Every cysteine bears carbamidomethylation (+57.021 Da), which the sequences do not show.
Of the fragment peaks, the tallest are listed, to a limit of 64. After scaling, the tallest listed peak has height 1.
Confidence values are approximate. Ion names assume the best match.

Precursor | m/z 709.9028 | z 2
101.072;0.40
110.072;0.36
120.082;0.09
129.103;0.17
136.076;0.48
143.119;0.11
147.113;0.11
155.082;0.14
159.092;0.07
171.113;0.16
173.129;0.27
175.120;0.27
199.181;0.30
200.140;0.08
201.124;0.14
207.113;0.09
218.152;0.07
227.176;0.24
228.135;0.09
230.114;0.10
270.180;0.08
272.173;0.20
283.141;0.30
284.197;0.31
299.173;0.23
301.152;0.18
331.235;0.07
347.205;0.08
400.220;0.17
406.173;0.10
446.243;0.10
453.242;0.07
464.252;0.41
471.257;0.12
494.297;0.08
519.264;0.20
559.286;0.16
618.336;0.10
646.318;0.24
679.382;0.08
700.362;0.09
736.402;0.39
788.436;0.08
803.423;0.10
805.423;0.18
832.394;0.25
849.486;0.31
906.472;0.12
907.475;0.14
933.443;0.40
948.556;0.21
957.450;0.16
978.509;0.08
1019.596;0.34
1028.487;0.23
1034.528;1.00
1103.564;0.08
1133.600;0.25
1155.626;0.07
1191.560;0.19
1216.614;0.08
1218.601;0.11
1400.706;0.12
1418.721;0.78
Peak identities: [(147.113, "y1"), (218.152, "y2"), (331.235, "y3"), (494.297, "y4"), (679.382, "y6"), (736.402, "y7"), (849.486, "y8"), (948.556, "y9"), (1019.596, "y10"), (301.152, "b3"), (400.220, "b4"), (471.257, "b5"), (129.103, "y1-18"), (200.140, "y2-18"), (201.124, "y2-17"), (155.082, "b2-18"), (283.141, "b3-18"), (453.242, "b5-18"), (270.180, "internal-VAV"), (284.197, "internal-AVL"), (299.173, "internal-QVA"), (406.173, "internal-GANY"), (101.072, "immonium Q"), (136.076, "immonium Y")]
Peptide candidates:
* ATQVAVLGANYIAK - 0.99
Modified residues: none | Elemental formula: C64H107N17O19 | Error: -1.3 ppm | Cleavages seen: 10 of 13 | Protein match: Glycine dehydrogenase (decarboxylating) (gcvP, A0ABY3ZBT4) | Position in protein: 782-795 | Species: Streptomyces rimosus

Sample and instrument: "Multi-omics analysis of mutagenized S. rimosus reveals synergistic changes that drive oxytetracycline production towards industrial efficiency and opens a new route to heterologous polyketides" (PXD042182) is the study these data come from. Organism of origin: Streptomyces rimosus subsp. rimosus. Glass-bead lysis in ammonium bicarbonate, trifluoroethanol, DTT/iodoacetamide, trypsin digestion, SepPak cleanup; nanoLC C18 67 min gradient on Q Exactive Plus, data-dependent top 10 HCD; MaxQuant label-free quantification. Conditions of this sample: material: cells. The enzyme used for digestion was trypsin. Charge deconvolution was applied to those fragments whose charge was readable.